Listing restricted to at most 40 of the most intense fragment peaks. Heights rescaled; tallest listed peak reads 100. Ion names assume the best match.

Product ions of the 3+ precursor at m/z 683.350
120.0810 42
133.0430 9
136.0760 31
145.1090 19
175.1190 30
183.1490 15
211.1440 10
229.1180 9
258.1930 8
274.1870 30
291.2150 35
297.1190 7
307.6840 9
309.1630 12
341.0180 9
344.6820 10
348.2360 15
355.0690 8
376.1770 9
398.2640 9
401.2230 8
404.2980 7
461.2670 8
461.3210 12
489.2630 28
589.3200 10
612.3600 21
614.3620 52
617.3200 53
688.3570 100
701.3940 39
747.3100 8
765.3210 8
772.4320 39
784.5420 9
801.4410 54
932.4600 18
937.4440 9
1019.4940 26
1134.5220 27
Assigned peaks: 133.0430 (immonium C(cam)), 145.1090 (whole tag), 175.1190 (y1+), 229.1180 (int(ID)), 307.6840 (y6++), 376.1770 (b2+), 461.2670 (a3+), 489.2630 (b3+), 614.3620 (y6+), 617.3200 (b4+), 688.3570 (b5+), 701.3940 (y7+), 772.4320 (y8+), 801.4410 (b6+), 932.4600 (y9+), 1019.4940 (y10+), 1134.5220 (y11+)
Top candidate: (itraq4)-C(cam)ALQALIDSC(cam)ASPASLAR (confidence 99%)
Modified residues: an iTRAQ 4-plex tag on the N-terminus, carbamidomethylation on C1 and carbamidomethylation on C10; Explained intensity: 61%; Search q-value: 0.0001; Measured neutral mass: 2047.028 Da

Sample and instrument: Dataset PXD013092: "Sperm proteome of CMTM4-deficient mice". The sample under study is from Mus musculus. Recorded for this sample: material: sperm; itraq mix: Cmtm4 knockout and wild type. For digestion, trypsin was used. The data come from Q Exactive.